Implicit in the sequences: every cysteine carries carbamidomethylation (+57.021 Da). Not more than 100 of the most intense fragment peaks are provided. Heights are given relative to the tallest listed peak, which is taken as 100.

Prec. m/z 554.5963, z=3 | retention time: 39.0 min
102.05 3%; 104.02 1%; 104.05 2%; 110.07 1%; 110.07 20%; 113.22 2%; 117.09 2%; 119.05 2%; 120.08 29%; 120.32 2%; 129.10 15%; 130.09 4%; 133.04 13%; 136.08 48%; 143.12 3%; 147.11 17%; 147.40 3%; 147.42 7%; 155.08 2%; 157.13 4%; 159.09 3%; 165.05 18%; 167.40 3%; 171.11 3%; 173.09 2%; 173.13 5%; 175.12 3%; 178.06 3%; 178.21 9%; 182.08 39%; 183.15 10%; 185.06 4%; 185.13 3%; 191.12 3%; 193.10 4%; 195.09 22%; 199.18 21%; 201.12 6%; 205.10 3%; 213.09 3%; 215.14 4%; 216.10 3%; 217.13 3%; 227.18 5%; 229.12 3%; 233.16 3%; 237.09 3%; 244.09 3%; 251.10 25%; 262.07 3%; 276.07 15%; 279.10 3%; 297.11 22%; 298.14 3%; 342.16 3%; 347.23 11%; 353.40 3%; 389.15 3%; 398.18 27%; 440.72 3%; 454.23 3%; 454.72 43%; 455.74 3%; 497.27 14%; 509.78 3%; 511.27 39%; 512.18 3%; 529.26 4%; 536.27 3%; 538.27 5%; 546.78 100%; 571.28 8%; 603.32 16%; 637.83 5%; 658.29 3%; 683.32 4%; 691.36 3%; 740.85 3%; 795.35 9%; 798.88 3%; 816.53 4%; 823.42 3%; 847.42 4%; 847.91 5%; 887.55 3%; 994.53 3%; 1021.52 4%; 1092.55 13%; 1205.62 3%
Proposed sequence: GHFNTTHLLALCDY
Estimated confidence: almost certain, 99%
Mods: only the fixed ones | Monoisotopic mass: 1660.7668 Da | Precursor mass error: +0.2 ppm | Explained intensity: 64% | Bonds covered: 10 of 13 | Neutral mass: 1660.767 Da | Stretches of unproven order: G1-H2, N4-T6
Fragment assignments: 110.07 (H immonium), 120.08 (F immonium), 133.04 (C(cam) immonium), 136.08 (Y immonium), 157.13 (internal-LA-CO), 182.08 (y1+), 185.13 (internal-LA), 195.09 (b2+), 199.18 (internal-LL-CO), 216.10 (internal-NT), 227.18 (internal-LL), 276.07 (internal-CD), 279.10 (y2-H2O+), 297.11 (y2+), 342.16 (b3+), 389.15 (internal-LCD), 398.18 (b7++), 454.72 (b8++), 511.27 (b9++), 538.27 (b10-NH3++), 546.78 (b10++), 603.32 (b11++), 658.29 (b6+), 740.85 (b13++), 795.35 (b7+), 1021.52 (b9+), 1092.55 (b10+), 1205.62 (b11+)

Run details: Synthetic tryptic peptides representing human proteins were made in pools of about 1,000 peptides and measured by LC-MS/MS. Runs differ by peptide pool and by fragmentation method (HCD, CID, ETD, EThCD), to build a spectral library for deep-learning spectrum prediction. Experimental condition: run type: standard; material: synthetic tryptic peptide pool. Setup: Orbitrap Fusion ETD, HCD. Source: synthetic peptides.